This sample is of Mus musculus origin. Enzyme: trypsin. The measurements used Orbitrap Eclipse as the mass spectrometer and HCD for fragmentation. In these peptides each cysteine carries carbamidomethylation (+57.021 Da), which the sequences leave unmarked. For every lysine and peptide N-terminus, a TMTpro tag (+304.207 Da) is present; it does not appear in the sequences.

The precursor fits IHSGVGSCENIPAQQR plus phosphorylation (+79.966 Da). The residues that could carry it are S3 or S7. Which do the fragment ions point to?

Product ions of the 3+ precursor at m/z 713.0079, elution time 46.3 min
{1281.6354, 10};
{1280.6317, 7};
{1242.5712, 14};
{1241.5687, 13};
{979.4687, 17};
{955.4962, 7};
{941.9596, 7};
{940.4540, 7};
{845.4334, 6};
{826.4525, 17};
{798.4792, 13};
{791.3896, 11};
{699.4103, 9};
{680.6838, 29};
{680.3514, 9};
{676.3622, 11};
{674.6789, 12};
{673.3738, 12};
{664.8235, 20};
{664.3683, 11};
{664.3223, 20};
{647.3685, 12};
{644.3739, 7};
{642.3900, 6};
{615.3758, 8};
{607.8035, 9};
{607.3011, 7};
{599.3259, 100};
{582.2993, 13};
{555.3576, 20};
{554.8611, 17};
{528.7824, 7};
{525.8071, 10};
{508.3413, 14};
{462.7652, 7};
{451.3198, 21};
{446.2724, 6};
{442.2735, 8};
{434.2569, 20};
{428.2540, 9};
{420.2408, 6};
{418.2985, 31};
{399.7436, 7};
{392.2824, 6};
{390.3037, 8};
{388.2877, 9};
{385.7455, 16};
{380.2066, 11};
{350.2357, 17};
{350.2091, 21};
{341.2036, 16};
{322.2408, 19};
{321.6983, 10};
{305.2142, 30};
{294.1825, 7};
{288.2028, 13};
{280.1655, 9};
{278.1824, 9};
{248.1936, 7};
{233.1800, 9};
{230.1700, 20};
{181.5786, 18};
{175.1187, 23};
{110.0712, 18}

The assignment to S7 agrees with b3²⁺ at 321.6983, b4²⁺ at 350.2091 and b5 at 798.4792, while the assignment to S3 does not. The modification is placed on S7, which gives IHSGVGS(+79.97)CENIPAQQR.

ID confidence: 99%
Marked peaks: [(175.1187, "y1"), (599.3259, "y5"), (826.4525, "y7"), (955.4962, "y8"), (418.2985, "b1"), (555.3576, "b2"), (278.1824, "b2²⁺"), (642.3900, "b3"), (321.6983, "b3²⁺"), (699.4103, "b4"), (350.2091, "b4²⁺"), (798.4792, "b5"), (399.7436, "b5²⁺"), (428.2540, "b6²⁺"), (582.2993, "y5-NH3"), (1241.5687, "y11-H3PO4"), (341.2036, "b4-H2O²⁺"), (462.7652, "b7-H3PO4²⁺"), (607.3011, "b9-H3PO4²⁺"), (664.3223, "b10-H3PO4²⁺"), (390.3037, "a1"), (680.3514, "precursor-H3PO4³⁺"), (110.0712, "H immonium"), (305.2142, "tag ion"), (607.8035, "b9-H3PO4²⁺ iso1"), (664.8235, "b10-H3PO4²⁺ iso1"), (1242.5712, "y11-H3PO4 iso1")]